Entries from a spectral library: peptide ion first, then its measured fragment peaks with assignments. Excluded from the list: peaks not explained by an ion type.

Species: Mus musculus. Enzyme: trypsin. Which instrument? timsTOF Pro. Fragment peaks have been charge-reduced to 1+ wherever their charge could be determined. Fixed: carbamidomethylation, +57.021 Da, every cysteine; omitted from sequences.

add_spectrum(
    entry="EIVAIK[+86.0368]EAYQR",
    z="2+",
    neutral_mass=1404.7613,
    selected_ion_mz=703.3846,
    peak_mz=np.array([215.142,303.180,324.191,342.199,385.244,413.237,466.238,488.265,498.325,508.312,526.323,528.298,537.276,666.320,722.436,740.448,852.474,880.451,975.516,993.535,1064.571,1163.643,1405.765]),
    ab=np.array([3.1,1.6,3.6,8.2,2.4,8.9,7.6,2.9,2.7,9.9,19.4,3.1,9.6,45.1,5.0,9.3,1.6,53.5,6.5,39.1,41.6,34.0,100.0]),
    annotation=["a2+","y2+","b3-H2O+","b3+","a4+","b4+","y3+","y7-H2O++","a5+","b5-H2O+","b5+","int. AIK[+86.0368]E","y4+","y5+","b6-H2O+","b6+","b7-NH3+","y6+","y7-H2O+","y7+","y8+","y9+","parent+"]
)
Probability: 90%

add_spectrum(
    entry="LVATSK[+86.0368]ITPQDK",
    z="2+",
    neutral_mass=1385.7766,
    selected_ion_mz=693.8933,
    peak_mz=np.array([213.157,226.117,385.249,390.205,454.270,472.271,487.249,552.302,579.306,587.821,588.299,637.353,668.396,669.391,686.401,701.378,781.478,799.494,882.526,900.539,915.528,1002.541,1103.594,1174.635,1386.779]),
    ab=np.array([1.1,1.3,4.2,1.4,1.1,1.3,16.3,2.3,2.6,6.4,15.9,1.9,2.3,2.6,13.7,14.1,3.0,8.1,3.3,16.0,2.1,15.7,11.2,16.1,100.0]),
    annotation=["b2+","int. PQ","b4+","y3+","b5-H2O+","b5+","y4+","y9++","y10-NH3++","y10++","y5+","y11++","b6-H2O+","b6-NH3+","b6+","y6+","b7-H2O+","b7+","b8-H2O+","b8+","y7+","y8+","y9+","y10+","parent+"]
)
Probability: 90%